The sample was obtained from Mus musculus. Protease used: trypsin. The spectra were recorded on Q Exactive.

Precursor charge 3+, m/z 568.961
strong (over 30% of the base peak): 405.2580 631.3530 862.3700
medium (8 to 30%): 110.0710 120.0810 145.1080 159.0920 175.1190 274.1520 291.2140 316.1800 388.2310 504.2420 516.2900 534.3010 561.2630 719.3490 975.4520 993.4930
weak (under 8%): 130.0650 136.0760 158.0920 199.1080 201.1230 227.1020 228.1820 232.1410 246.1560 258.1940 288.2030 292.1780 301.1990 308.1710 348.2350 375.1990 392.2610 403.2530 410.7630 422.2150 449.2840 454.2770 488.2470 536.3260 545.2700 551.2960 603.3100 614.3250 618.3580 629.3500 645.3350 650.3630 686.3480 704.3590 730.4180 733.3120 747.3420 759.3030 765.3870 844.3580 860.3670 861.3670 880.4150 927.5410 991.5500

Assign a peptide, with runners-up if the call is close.
[iTRAQ4plex]-ETEGWDIVPENK[iTRAQ4plex] [99%]

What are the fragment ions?
145.1080 → tag ion
159.0920 → imm. W
199.1080 → PE-CO internal
227.1020 → PE internal
246.1560 → a1
274.1520 → b1
291.2140 → y1
316.1800 → y4²⁺
375.1990 → b2
388.2310 → y2-NH3
405.2580 → y2
504.2420 → b3
516.2900 → y3-H2O
534.3010 → y3
561.2630 → b4
614.3250 → y4-NH3
631.3530 → y4
719.3490 → a5
730.4180 → y5
747.3420 → b5
844.3580 → b6-H2O
862.3700 → b6
975.4520 → b7

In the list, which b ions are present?
b1, b2, b3, b4, b5, b6 and b7.